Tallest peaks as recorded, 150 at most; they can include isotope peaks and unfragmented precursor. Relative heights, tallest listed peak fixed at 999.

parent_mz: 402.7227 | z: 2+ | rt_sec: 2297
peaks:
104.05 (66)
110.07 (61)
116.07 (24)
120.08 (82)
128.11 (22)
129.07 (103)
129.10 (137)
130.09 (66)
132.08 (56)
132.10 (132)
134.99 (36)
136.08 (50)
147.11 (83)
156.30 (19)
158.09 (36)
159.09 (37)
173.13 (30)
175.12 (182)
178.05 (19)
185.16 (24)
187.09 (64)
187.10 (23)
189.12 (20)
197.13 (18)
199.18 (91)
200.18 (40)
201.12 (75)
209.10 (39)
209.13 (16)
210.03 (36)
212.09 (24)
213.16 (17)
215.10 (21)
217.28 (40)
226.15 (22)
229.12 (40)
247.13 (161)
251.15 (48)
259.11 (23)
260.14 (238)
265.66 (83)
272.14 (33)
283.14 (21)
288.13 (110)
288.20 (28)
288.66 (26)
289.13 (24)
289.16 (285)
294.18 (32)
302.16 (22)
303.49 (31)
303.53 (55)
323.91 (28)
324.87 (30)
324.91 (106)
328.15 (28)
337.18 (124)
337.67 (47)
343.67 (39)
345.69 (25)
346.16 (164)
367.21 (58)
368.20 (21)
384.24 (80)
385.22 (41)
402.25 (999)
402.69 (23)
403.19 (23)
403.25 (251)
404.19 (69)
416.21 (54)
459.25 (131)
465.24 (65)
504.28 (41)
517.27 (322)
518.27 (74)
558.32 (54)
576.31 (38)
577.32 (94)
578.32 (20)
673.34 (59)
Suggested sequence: AHHLVDL
P(correct): 0.98
Formula: C36H57N11O10; Monoisotopic mass: 803.4290 Da; Error: +2.3 ppm; Matched intensity: 18%; Bond coverage: 5 of 6; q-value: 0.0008
Fragment annotation:
132.10 y1
247.13 y2
209.10 b2
346.16 b3
459.25 b4
558.32 b5
673.34 b6
337.18 b6 2+
229.12 y2-H2O
328.15 b3-H2O
465.24 HLVD internal
110.07 immonium H
337.67 b6 2+ isotope

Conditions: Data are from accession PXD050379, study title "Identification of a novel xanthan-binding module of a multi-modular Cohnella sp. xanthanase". The material is from Cohnella sp. Experimental condition: strain: 56 VKM B-36720; genome: JAZDQE000000000; material: culture supernatant (secretome); extract: in-gel tryptic digest. The protease used was trypsin. Setup: Q Exactive HF, HCD.